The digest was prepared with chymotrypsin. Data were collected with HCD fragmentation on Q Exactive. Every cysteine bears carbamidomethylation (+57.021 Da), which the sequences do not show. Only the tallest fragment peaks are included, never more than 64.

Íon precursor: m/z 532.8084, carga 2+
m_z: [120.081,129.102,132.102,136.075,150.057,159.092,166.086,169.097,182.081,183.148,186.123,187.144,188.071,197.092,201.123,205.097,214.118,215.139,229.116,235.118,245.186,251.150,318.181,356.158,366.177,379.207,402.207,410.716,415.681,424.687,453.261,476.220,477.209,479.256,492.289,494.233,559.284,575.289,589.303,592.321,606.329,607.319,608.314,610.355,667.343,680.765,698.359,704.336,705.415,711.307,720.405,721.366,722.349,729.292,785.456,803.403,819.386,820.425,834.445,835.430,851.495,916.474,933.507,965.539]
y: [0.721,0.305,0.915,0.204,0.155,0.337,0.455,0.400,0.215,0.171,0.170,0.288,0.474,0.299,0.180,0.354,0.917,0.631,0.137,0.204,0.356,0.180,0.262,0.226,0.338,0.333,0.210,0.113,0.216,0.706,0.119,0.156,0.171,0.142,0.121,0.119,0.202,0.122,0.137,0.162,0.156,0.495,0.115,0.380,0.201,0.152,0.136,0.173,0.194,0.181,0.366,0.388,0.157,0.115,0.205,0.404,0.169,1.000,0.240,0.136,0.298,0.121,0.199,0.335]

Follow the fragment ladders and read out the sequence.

From precursor m/z 532.8084 and charge 2+, the neutral mass comes to 1063.602 Da.

We read the y series from the C-terminus, starting from water plus a proton (19.018):
y1 132.102: +113.084 = L/I
y2 245.186: +113.084 = L/I
y(n) 610.355: +365.169 = a gap (residues unknown)
y(n) 851.495: +241.140 = a gap that may be L/I + Q (this step gives no order)
y(n) 965.539: +114.044 = N
Taking the last y ion from MH+ leaves 99.07 = V

From a start of one proton (1.007), the b ions read from the N-terminal end:
b2 214.118: +213.111 = a gap that may be G + R, or N + V (this step gives no order)
b(n) 592.321: +378.203 = a gap (residues unknown)
b(n) 705.415: +113.094 = L/I
b(n) 820.425: +115.010 = D
b(n) 933.507: +113.082 = L/I
The gap from the last b ion to the whole peptide (MH+, less water) is 113.09, which corresponds to L/I

Between the cleavages of b 592.321 and y 610.355, by the precursor mass: 137.06 = H

From these steps alone: VN[241.140 Da]HLDLL. L is written for L/I.

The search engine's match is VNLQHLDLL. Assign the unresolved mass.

LQ weighs 241.143, for the gap of 241.140.
Calculated mass 1063.603 Da; observed 1063.602 Da.

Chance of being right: 0.99
What each peak is: 132.102: y1 | 245.186: y2 | 610.355: y5 | 851.495: y7 | 965.539: y8 | 214.118: b2 | 592.321: b5 | 705.415: b6 | 820.425: b7 | 410.716: b7++ | 933.507: b8 | 720.405: y6-H2O | 197.092: b2-NH3 | 575.289: b5-NH3 | 803.403: b7-NH3 | 402.207: b7-NH3++ | 916.474: b8-NH3 | 186.123: a2 | 366.177: HLD internal | 379.207: LQH internal | 492.289: LQHL internal | 494.233: QHLD internal